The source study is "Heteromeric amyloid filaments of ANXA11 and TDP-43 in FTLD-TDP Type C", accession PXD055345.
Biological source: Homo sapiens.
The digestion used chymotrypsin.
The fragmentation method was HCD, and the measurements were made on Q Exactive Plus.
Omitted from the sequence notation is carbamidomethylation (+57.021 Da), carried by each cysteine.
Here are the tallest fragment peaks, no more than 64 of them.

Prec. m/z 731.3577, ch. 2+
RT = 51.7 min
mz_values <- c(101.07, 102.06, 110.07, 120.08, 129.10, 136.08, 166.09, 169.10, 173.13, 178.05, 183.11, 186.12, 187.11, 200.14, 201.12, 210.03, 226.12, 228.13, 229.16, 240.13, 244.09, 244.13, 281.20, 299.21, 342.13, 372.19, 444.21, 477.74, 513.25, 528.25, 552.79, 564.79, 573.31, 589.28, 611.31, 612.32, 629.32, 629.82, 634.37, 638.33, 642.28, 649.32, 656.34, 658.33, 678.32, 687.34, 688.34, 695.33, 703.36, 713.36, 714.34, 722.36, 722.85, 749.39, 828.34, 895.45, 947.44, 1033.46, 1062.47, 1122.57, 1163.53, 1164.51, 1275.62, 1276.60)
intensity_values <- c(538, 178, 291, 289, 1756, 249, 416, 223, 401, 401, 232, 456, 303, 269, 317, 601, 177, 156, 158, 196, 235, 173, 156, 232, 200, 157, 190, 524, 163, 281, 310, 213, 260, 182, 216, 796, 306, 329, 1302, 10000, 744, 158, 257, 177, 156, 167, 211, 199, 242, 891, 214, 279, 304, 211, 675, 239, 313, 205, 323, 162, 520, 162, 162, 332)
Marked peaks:
| m/z | ion |
|---|---|
| 169.10 | b2-17 |
| 186.12 | b2 |
| 187.11 | y2 |
| 281.20 | b3-18 |
| 299.21 | b3 |
| 589.28 | y5 |
| 678.32 | b12-17^2 |
| 688.34 | y6 |
| 722.36 | precursor-18^2 |
| 722.85 | precursor-17^2 |
| 947.44 | y8 |
| 1062.47 | y9 |
| 1163.53 | y10 |
| 1275.62 | b11 |
| 1276.60 | y11 |
Best candidate: GKLTDCVVMRDPA, 90%
PTMs: only the fixed ones; Calculated monoisotopic mass: 1460.7116 Da; Precursor mass error: -7.3 ppm; Explained intensity: 13%; Protein: Heterogeneous nuclear ribonucleoproteins A2/B1 (HNRNPA2B1, P22626)